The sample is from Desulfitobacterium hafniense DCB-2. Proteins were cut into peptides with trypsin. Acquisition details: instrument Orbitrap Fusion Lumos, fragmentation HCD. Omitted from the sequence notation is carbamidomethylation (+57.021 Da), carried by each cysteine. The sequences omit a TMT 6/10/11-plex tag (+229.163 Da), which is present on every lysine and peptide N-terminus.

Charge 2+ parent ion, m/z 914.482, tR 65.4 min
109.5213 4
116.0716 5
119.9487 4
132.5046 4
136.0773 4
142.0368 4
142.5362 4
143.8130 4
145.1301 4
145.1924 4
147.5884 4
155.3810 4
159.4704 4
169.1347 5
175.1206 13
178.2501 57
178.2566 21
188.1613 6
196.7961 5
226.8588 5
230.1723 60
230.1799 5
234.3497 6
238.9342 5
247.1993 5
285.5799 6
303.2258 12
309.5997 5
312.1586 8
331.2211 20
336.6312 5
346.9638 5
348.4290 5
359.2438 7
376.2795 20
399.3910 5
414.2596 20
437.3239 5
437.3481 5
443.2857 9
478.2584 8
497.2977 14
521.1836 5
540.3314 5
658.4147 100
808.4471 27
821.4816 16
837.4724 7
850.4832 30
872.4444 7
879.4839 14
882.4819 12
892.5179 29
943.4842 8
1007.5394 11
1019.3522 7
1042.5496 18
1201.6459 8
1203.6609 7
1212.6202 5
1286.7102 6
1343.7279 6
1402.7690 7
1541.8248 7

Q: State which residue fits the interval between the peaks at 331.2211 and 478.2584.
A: The residue mass of methionine (M) with oxidation is 147.0354, which matches the gap of 147.0373.

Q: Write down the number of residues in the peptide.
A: Residues: 12.

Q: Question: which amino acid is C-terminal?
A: The residue is lysine (K).

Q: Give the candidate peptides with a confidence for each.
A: {"TM(+15.99)M(+15.99)PVDAYPGQK": 0.99}

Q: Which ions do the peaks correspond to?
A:
m/z 136.0773: imm. Y
m/z 230.1723: tag ion
m/z 303.2258: a1
m/z 312.1586: int. PVD
m/z 331.2211: b1
m/z 376.2795: y1
m/z 414.2596: b2-CH4SO
m/z 478.2584: b2
m/z 658.4147: y4
m/z 821.4816: y5
m/z 872.4444: b6-CH4SO
m/z 882.4819: p-CH4SO^2+
m/z 892.5179: y6
m/z 943.4842: b7-CH4SO
m/z 1007.5394: y7
m/z 1203.6609: y9
m/z 1286.7102: y10-CH4SO